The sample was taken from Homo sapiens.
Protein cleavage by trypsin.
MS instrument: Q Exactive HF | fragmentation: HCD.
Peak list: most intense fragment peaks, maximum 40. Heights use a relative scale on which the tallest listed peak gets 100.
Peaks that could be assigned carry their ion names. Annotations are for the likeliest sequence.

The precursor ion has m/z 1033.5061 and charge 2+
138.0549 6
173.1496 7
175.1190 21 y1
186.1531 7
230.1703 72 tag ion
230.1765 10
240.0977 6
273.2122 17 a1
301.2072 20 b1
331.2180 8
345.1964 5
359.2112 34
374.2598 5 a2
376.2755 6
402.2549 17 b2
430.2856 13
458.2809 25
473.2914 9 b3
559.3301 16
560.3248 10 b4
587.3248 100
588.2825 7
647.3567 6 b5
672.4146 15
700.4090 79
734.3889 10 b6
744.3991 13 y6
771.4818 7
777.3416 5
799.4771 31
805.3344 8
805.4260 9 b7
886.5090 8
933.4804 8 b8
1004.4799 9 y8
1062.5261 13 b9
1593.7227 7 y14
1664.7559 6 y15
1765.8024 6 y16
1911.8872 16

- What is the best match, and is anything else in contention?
  (tmt)-ATASSSAQEMEQQLAER
Assignment confidence: high, 99%

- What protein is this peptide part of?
  COP9 signalosome complex subunit 7b (COPS7B, Q9H9Q2), residues 222 to 238.

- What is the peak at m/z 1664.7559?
  The peak at m/z 1664.7559 is y15: the last 15 residues (ASSSAQEMEQQLAER), charge 1+.